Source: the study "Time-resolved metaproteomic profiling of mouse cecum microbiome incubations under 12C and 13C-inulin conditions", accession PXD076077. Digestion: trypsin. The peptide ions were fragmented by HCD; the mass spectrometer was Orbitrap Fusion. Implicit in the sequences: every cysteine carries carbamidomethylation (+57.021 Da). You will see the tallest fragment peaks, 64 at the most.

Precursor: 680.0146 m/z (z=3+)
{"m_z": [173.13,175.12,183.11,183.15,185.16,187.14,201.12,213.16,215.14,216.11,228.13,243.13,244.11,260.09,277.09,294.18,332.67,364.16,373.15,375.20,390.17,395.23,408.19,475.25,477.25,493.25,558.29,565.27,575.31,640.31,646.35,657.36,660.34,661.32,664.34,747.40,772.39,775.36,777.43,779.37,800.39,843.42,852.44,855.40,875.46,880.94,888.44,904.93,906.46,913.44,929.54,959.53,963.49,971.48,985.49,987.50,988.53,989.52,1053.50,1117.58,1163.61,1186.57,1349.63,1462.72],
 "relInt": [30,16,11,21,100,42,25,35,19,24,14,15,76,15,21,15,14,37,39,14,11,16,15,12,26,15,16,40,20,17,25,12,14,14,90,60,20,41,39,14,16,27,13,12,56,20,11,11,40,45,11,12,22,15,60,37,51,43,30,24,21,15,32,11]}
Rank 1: IVPEHIYSQQADVYTFK
Assignment confidence: 0.99
Molecular formula: C95H140N22O28; Calculated monoisotopic mass: 2037.0207 Da; Error: +0.6 ppm; Matched intensity: 27%; Backbone bonds with an ion: 12 of 16; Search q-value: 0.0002; Order not shown by the fragments: I1-V2, P3-E4, S8-Q9, F16-K17
Annotation:
185.16  a2
213.16  b2
294.18  y2
364.16  int PEH
395.23  y3
477.25  int PEHI
558.29  y4
640.31  int PEHIY
657.36  y5
772.39  y6
800.39  y13++
843.42  y7
904.93  y15-NH3++
913.44  y15++
971.48  y8
1186.57  y10
1349.63  y11
1462.72  y12